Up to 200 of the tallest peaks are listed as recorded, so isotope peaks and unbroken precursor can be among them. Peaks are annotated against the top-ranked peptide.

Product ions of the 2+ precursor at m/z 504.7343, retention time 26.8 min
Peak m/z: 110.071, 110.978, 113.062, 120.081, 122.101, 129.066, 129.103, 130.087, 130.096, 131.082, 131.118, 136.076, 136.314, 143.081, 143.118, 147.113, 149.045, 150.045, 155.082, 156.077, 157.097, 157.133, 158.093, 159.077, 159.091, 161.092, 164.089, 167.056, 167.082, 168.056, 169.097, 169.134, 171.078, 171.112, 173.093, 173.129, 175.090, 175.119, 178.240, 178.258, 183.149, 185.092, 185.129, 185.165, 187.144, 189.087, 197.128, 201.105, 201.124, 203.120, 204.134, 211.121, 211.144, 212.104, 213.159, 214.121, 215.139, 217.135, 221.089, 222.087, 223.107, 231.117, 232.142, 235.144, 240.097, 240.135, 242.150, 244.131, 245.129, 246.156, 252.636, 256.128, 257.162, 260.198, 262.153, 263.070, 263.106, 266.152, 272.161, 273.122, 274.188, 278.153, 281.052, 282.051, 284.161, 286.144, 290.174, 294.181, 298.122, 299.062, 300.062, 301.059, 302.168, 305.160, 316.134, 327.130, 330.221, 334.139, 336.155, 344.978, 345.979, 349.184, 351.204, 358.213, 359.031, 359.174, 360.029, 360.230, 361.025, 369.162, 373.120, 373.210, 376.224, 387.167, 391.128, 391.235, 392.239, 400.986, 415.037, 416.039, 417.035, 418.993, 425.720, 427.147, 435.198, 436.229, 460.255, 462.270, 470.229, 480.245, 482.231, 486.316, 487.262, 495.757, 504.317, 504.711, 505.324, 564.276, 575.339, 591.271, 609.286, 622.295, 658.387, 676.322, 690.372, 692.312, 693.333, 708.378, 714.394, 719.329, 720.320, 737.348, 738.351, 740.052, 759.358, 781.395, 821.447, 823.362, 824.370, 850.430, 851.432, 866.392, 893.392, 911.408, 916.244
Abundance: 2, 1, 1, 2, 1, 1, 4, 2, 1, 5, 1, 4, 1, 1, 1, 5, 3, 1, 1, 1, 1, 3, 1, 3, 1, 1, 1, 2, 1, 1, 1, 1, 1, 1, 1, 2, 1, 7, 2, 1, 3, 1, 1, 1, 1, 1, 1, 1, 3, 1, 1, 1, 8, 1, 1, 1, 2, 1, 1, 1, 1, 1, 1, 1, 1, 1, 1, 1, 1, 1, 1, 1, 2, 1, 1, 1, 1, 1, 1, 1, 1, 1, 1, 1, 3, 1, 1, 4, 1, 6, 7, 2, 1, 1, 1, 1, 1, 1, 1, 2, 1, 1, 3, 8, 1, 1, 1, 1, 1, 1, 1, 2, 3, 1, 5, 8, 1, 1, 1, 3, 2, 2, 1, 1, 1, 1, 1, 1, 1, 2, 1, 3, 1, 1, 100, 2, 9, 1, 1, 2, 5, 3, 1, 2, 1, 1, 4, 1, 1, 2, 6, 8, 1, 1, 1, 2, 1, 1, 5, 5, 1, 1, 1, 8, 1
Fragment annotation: {"175.12": "y1", "262.15": "y2", "349.18": "y3", "462.27": "y4", "622.30": "y5", "693.33": "y6", "824.37": "y7", "911.41": "y8", "185.09": "b2", "316.13": "b3", "387.17": "b4", "158.09": "y1-NH3", "245.13": "y2-NH3", "676.32": "y6-NH3", "893.39": "y8-H2O", "167.08": "b2-H2O", "298.12": "b3-H2O", "369.16": "b4-H2O", "157.10": "a2", "359.17": "a4"}
ID: PSMAC(+57.02)LSSR
How sure: 99%
Formula: C39H69N13O14S2; Theoretical neutral mass: 1007.4528 Da; Precursor error: +1.2 ppm; Bonds covered: 8 of 8; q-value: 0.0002; Stretches of unproven order: none

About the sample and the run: The sample material stems from Moorella thermoacetica ATCC 39073. The sample: strain: ATCC 39073. The protease here was trypsin. Recorded with HCD fragmentation (instrument: Orbitrap Fusion Lumos).